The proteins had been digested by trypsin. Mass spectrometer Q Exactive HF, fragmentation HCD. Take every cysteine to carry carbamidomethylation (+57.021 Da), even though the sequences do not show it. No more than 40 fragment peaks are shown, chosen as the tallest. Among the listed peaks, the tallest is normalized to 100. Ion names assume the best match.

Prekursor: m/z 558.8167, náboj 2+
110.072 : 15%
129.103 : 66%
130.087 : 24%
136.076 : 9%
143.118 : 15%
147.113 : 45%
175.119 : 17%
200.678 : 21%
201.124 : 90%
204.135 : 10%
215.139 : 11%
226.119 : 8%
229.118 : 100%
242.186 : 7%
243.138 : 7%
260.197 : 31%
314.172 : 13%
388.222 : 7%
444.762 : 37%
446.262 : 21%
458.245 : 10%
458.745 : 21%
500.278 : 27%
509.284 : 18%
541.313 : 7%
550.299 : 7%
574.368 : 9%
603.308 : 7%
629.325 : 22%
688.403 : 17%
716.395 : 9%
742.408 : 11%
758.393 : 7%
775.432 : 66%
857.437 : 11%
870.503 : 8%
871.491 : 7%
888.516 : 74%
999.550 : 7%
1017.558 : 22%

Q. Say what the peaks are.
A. y1-H2O 129.103, y1-NH3 130.087, y1 147.113, a2 201.124, b2 229.118, int LK 242.186, y8²⁺ 444.762, y4 446.262, y9-H2O²⁺ 500.278, y9²⁺ 509.284, precursor-NH3²⁺ 550.299, y6 688.403, y8-H2O 870.503, y8-NH3 871.491, y8 888.516, y9-H2O 999.550, y9 1017.558

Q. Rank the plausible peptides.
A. VESLKNEAVK
Estimated confidence: 90%
Competing matches: VELSKNEAVK [5%]
The peaks leave doubt about the order of one residue pair.

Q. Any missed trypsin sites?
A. Yes: after K5 (1 in all).